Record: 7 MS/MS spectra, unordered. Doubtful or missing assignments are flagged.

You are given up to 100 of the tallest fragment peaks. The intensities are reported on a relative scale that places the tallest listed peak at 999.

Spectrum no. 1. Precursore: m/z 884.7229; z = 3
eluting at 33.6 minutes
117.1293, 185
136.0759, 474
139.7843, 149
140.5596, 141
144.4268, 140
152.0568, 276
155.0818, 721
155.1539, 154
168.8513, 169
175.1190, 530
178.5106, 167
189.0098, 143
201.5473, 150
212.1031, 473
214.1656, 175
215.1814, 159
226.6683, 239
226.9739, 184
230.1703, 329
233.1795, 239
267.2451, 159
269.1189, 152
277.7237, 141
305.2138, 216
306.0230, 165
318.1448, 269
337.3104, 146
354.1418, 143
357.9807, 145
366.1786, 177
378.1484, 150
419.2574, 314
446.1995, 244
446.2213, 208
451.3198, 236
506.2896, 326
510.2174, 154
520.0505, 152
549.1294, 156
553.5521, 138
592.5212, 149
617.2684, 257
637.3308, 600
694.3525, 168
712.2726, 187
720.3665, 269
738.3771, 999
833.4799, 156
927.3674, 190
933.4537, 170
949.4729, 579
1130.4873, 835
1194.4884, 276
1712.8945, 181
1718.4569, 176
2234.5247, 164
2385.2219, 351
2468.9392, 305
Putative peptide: [TMTpro]-NSMTPNPGYQPSM[Oxidation]NTSDM[Oxidation]MGR (tentative) or [TMTpro]-NSMTPNPGYQPSM[Oxidation]NTSDMM[Oxidation]GR (speculative)
Positional isomers that this scan does not fully resolve.
Fragment ions for the leading candidate: 136.08: Imm-Y, 175.12: y1, 305.21: intact tag, 318.14: internal PGY, 366.18: internal PNPG, 419.26: b1, 446.22: y4-64, 506.29: b2, 510.22: y4, 637.33: b3, 712.27: y6, 720.37: b4-18, 738.38: b4, 927.37: y8, 949.47: b6, 1194.49: y11-64

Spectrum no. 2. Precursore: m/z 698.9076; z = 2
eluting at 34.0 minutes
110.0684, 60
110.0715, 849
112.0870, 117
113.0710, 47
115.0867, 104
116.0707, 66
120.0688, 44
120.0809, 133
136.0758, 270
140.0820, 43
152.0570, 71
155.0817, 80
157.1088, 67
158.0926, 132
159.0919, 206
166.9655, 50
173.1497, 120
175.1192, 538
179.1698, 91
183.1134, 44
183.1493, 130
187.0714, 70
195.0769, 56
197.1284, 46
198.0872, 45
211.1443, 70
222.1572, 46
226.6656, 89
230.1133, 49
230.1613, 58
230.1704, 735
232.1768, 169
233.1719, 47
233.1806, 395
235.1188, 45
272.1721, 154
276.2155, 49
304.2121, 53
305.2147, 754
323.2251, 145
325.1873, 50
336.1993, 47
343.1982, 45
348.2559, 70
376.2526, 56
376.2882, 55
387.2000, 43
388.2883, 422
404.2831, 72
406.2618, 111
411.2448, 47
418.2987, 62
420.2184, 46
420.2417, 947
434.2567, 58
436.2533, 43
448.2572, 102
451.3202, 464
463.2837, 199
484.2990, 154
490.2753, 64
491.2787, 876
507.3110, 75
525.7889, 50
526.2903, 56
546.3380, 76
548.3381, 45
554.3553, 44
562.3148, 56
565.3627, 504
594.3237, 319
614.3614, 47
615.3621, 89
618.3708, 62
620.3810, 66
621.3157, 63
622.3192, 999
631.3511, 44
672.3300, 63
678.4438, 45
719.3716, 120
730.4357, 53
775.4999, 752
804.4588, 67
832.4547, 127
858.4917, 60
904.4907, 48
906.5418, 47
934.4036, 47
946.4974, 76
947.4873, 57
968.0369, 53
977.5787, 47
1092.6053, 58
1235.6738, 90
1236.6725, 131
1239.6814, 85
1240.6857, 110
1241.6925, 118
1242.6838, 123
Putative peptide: [TMTpro]-DAMPINK[TMTpro] (firm)
Fragment ions: 305.21: intact tag, 325.19: internal PIN, 420.24: b1, 451.32: y1, 463.28: a2, 491.28: b2, 548.34: y2-17, 565.36: y2, 594.32: a3, 622.32: b3, 678.44: y3, 719.37: b4, 775.50: y4, 804.46: a5, 832.45: b5, 906.54: y5, 946.50: b6, 977.58: y6

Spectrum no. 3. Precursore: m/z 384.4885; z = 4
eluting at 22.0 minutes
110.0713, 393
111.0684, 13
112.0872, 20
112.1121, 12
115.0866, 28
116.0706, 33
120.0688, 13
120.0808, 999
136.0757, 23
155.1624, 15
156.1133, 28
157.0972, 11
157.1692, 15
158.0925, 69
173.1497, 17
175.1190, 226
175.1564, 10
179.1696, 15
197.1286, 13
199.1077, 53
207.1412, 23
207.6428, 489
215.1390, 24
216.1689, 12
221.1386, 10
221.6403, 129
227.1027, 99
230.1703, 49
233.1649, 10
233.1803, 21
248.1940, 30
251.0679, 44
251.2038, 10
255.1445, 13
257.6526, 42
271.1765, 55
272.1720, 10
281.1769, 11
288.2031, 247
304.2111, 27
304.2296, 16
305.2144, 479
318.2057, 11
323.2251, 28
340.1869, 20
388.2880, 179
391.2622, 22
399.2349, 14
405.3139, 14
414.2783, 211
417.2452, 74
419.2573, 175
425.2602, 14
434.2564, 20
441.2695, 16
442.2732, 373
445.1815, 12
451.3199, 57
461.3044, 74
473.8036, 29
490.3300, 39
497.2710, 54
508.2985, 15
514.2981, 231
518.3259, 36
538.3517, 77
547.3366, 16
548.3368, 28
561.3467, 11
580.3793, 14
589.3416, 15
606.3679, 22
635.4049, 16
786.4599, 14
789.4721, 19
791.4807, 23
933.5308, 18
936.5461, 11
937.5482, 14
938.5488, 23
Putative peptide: [TMTpro]-HFK[TMTpro]PEIR (firm)
Fragment ions: 110.07: Imm-H, 112.09: Imm-R-17, 120.08: Imm-F, 158.09: y1-17, 175.12: y1, 199.11: internal PE-28, 221.64: b1^2, 227.10: internal PE, 257.65: y4^2, 271.18: y2-17, 288.20: y2, 305.21: intact tag, 340.19: internal PEI, 399.23: y3-18, 414.28: a1, 417.25: y3, 442.27: b1, 473.80: y5^2, 497.27: y4-17, 514.30: y4, 547.34: y6^2, 561.35: a2, 580.38: internal FK[TMTpro], 589.34: b2

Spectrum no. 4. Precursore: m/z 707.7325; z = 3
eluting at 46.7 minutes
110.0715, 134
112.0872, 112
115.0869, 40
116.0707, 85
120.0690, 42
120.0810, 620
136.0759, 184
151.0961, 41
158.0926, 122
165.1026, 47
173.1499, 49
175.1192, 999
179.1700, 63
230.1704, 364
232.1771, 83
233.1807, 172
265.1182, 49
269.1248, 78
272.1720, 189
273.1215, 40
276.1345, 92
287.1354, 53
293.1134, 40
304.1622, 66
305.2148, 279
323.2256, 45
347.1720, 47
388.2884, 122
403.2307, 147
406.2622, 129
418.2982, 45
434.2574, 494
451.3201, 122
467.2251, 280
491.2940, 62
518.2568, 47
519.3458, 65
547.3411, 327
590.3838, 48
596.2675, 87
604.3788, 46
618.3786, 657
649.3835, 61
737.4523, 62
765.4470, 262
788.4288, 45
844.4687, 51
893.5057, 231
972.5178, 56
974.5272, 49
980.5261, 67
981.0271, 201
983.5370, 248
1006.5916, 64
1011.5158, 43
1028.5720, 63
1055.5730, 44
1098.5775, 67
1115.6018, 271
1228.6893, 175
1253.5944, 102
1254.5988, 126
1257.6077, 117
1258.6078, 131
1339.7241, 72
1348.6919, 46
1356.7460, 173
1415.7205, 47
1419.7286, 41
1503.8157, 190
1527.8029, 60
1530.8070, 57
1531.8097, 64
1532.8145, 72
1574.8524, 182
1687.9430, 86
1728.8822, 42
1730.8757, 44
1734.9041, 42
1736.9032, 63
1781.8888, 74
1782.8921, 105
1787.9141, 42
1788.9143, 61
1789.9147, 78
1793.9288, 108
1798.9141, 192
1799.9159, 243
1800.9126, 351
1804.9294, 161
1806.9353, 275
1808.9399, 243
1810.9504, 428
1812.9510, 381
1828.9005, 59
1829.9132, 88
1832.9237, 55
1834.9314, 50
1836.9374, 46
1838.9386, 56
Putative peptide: [TMTpro]-ELAFQISK[TMTpro]EYER (firm)
Fragment ions: 112.09: Imm-R-17, 120.08: Imm-F, 136.08: Imm-Y, 158.09: y1-17, 175.12: y1, 265.12: internal EY-28, 276.13: internal FQ, 287.14: y2-17, 293.11: internal EY, 304.16: y2, 305.21: intact tag, 347.17: internal AFQ, 406.26: a1, 434.26: b1, 467.23: y3, 519.35: a2, 547.34: b2, 590.38: a3, 596.27: y4, 618.38: b3, 649.38: internal SK[TMTpro]E, 737.45: a4, 765.45: b4, 844.47: y11^2, 893.51: b5, 1006.59: b6, 1028.57: y5, 1098.58: y6-17, 1115.60: y6, 1228.69: y7, 1339.72: y8-17, 1356.75: y8, 1503.82: y9, 1574.85: y10, 1687.94: y11

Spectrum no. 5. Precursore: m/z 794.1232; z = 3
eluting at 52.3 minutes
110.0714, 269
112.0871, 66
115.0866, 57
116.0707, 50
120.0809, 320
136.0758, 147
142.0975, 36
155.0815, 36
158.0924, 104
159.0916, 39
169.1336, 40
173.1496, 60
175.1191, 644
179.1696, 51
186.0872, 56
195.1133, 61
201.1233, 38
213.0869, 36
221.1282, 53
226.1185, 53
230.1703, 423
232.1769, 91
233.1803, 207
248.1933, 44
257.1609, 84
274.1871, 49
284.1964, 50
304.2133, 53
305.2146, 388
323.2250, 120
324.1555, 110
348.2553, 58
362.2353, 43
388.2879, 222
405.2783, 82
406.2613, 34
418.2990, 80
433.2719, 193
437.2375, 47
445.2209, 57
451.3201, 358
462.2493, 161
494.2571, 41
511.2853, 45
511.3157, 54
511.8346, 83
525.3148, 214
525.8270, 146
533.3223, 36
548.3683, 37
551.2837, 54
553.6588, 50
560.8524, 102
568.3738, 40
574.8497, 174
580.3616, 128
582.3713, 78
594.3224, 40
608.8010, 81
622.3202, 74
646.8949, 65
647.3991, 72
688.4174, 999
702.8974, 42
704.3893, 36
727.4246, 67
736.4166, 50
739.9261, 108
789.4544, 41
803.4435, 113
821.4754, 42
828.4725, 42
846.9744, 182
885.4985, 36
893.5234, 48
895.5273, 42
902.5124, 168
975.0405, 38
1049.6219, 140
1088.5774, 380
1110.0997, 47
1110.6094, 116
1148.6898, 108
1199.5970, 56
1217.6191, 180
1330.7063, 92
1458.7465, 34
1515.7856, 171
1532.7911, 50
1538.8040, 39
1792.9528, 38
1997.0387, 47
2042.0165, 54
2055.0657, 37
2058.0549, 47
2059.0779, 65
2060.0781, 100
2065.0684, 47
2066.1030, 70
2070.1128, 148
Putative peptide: [TMTpro]-QK[TMTpro]GQIEGEVDLIGMVR (firm)
Fragment ions: 112.09: Imm-R-17, 158.09: y1-17, 175.12: y1, 257.16: y2-17, 274.19: y2, 284.20: internal LIG, 305.21: intact tag, 405.28: a1, 433.27: b1, 445.22: y4-17, 462.25: y4, 525.83: b4^2, 582.37: b5^2, 646.89: b6^2, 647.40: b6^2 M+1, 688.42: y6, 739.93: b8^2, 789.45: b9^2, 803.44: y7, 846.97: b10^2, 902.51: y8, 1088.58: y10, 1217.62: y11, 1330.71: y12, 1515.79: y14

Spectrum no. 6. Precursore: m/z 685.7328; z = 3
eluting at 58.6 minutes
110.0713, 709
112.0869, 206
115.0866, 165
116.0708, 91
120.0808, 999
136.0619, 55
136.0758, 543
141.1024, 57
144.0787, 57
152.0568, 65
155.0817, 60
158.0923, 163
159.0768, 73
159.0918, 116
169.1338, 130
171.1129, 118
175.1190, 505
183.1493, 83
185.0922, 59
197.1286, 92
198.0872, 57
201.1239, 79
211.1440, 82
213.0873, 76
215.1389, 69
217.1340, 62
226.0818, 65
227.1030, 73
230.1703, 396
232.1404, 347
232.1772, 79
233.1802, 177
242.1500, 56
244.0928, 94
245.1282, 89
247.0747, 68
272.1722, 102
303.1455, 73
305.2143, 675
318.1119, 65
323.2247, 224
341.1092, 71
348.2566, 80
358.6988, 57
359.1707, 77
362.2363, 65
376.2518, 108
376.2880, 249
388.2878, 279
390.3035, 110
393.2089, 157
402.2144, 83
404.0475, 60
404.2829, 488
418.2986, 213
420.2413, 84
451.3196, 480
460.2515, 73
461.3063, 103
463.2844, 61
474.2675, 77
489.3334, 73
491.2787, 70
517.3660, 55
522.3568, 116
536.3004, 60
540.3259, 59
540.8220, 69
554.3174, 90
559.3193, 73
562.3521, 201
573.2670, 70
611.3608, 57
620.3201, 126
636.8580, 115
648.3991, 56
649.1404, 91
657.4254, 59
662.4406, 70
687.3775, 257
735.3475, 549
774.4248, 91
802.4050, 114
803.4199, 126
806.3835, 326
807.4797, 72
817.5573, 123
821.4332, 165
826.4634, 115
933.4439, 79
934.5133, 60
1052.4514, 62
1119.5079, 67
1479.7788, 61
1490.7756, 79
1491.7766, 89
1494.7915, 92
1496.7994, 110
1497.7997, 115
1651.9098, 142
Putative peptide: [TMTpro]-VPFNVDFDK[TMTpro]LPR (firm)
Fragment ions: 112.09: Imm-R-17, 120.08: Imm-F, 158.09: y1-17, 175.12: y1, 272.17: y2, 305.21: intact tag, 359.17: internal PFN, 376.29: a1, 404.28: b1, 540.33: y6^2, 573.27: internal PFNVD, 648.40: b3, 817.56: y4, 826.46: y11^2, 1651.91: y11

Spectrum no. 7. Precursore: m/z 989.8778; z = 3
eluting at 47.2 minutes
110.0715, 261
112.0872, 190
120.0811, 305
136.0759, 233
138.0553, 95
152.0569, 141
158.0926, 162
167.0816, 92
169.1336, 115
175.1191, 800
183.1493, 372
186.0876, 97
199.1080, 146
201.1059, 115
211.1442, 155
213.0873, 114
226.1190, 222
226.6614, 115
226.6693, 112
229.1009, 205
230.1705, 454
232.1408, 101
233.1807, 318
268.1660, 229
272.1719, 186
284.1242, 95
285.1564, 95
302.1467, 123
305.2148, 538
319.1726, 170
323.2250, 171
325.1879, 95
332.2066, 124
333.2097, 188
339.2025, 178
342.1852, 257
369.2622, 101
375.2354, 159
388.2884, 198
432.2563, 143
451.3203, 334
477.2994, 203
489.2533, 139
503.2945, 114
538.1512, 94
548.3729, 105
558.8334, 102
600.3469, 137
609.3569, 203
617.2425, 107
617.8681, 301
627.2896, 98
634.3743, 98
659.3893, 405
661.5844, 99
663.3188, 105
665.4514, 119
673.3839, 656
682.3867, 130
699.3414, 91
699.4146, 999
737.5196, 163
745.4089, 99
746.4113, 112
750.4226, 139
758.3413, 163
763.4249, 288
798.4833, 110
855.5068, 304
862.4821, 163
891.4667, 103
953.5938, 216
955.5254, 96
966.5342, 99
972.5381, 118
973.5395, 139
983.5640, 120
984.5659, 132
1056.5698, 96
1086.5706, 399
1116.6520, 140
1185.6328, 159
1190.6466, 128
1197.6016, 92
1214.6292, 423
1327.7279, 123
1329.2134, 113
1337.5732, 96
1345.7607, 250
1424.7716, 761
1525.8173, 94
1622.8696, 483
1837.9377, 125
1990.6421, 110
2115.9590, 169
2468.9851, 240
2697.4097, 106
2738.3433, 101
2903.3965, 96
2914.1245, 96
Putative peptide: [TMTpro]-K[TMTpro]SEYTQPTPIQCQGVPVALSGR (firm)
Fragment ions: 112.09: Imm-R-17, 136.08: Imm-Y, 158.09: y1-17, 175.12: y1, 183.15: internal PI-28, 186.09: internal QG, 199.11: internal PT, 211.14: internal PI, 226.12: internal QP, 232.14: y2, 268.17: internal PVA, 285.16: internal QGV, 302.15: y3-17, 305.21: intact tag, 319.17: y3, 339.20: internal PIQ, 369.26: b1^2, 432.26: y4, 477.30: b3^2, 503.29: y5, 558.83: b4^2, 600.35: b5-18^2, 609.36: b5^2, 627.29: internal PIQCQG, 673.38: b6^2, 682.39: y7-17, 699.41: y7, 737.52: b1, 798.48: y8, 855.51: y9, 953.59: b3, 966.53: y10-17, 983.56: y10, 984.57: y10 M+1, 1086.57: y11, 1116.65: b4, 1197.60: y12-17, 1214.63: y12, 1327.73: y13, 1345.76: b6, 1424.77: y14, 1525.82: y15, 1622.87: y16

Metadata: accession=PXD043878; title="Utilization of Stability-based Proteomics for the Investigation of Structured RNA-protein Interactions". Species sampled: Homo sapiens. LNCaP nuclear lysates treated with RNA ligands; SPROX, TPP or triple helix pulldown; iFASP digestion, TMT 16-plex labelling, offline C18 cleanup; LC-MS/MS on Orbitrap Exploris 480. Conditions of this sample: strain: LNCaP; material: nuclear lysate. Protease used: trypsin. Spectra from Orbitrap Exploris 480, fragmentation method HCD.